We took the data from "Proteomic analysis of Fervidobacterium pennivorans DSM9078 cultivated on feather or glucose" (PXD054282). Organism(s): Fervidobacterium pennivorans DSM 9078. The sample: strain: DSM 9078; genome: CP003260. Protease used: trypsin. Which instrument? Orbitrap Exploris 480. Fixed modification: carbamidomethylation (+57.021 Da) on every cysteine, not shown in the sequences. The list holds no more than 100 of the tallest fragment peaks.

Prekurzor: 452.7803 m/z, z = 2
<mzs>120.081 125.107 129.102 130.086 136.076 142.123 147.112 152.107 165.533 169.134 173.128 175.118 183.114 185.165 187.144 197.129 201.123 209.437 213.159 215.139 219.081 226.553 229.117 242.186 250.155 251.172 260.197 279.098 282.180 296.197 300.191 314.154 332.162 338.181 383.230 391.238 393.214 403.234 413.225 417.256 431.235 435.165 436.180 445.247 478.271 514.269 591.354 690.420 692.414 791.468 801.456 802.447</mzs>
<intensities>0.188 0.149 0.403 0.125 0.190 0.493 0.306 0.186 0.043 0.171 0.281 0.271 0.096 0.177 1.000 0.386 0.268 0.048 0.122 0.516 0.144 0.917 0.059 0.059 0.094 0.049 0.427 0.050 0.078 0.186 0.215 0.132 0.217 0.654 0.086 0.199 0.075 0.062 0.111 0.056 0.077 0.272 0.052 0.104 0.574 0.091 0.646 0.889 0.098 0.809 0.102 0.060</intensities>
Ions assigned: 147.112 is y1; 260.197 is y2; 391.238 is y3; 478.271 is y4; 591.354 is y5; 690.420 is y6; 791.468 is y7; 215.139 is b2; 129.102 is y1-18; 130.086 is y1-17; 242.186 is y2-18; 197.129 is b2-18; 296.197 is b3-18; 187.144 is a2; 173.128 is int TV-28; 183.114 is int TV-18; 185.165 is int VL-28; 201.123 is int TV; 213.159 is int VL; 219.081 is int SM; 282.180 is int VLS-18; 300.191 is int VLS; 314.154 is int LSM-18; 332.162 is int LSM; 431.235 is int VLSM; 445.247 is int LSML
Top hit: LTVLSMLK [99%]
Elemental formula: C41H77N9O11S
Precursor mass error: -0.3 ppm
Cleavages seen: 7 of 7
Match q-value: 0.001
Organism: Fervidobacterium pennivorans
Precursor neutral mass: 903.546 Da
Residues the ladder does not order: none